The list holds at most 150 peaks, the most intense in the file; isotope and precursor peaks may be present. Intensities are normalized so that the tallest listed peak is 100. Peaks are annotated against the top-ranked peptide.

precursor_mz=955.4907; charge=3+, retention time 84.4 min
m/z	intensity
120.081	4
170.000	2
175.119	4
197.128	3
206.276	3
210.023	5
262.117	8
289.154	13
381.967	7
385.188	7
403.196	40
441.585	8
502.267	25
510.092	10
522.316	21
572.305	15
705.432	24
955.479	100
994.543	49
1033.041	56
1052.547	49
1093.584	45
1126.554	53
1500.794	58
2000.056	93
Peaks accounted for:
2000.056	y18-CH4SO
994.543	y8
1093.584	y9
403.196	b3
502.267	b4
522.316	y4
289.154	b2
385.188	b3-H2O
175.119	y1
120.081	imm. F
Putative IDs:
  (+27.99)-IFNVLGEPVDNM(+15.99)GNVKVEETLPIHR	doubtful

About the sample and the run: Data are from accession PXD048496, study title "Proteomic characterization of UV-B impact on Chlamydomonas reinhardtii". The sample was obtained from Chlamydomonas reinhardtii. Conditions of this sample: material: cells, membrane-enriched pellet; treatment: UV-B; time: 16 h; medium: High Salt Medium. Cleavage enzyme: trypsin. What were the spectra measured on? Q Exactive HF.